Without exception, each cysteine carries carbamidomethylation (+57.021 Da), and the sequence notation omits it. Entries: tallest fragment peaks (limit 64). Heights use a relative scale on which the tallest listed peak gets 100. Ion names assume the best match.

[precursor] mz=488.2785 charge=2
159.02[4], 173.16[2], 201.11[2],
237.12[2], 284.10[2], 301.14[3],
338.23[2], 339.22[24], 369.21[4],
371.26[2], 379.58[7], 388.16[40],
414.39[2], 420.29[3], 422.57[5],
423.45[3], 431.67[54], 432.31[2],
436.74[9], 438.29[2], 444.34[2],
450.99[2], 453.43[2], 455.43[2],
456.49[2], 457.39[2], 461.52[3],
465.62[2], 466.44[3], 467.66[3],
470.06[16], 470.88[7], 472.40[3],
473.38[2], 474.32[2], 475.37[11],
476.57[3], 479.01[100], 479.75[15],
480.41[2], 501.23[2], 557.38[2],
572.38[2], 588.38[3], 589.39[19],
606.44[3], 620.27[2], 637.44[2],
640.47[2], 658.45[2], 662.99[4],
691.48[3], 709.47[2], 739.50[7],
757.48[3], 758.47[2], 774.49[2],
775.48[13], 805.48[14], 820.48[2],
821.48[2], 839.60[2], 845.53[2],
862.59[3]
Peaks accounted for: prec-H2O^2 479.01, y7^2 431.67, y6^2 388.16, y3 339.22, y5 589.39, y6 775.48, y4 475.37, b3-H2O 369.21, y7 862.59, y4 13C 476.57, y6-H2O 757.48, b4 501.23, b5 637.44, b7-NH3 774.49, a2 173.16, b2 201.11, b5-NH3 620.27
First choice: ISWNK(+8.01)PGR(+10.01) - 99%
Modifications: a heavy SILAC label on K5 and a heavy SILAC label on R8
Formula: C31[13C]12H68N8[15N]6O11
Explained intensity: 62%
Cleavages seen: 5 of 7
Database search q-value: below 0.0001
Source protein: Methionyl-tRNA formyltransferase (fmt, A6QGB6)
Residues: 211-218
Order not shown by the fragments: P6-R8

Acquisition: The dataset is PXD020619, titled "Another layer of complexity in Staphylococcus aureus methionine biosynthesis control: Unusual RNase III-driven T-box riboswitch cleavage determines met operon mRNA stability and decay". Species: Staphylococcus aureus subsp. aureus str. Newman. The digestion used trypsin. The peptide ions were fragmented by CID. Fragment masses are of low resolution, good to about 0.5 m/z.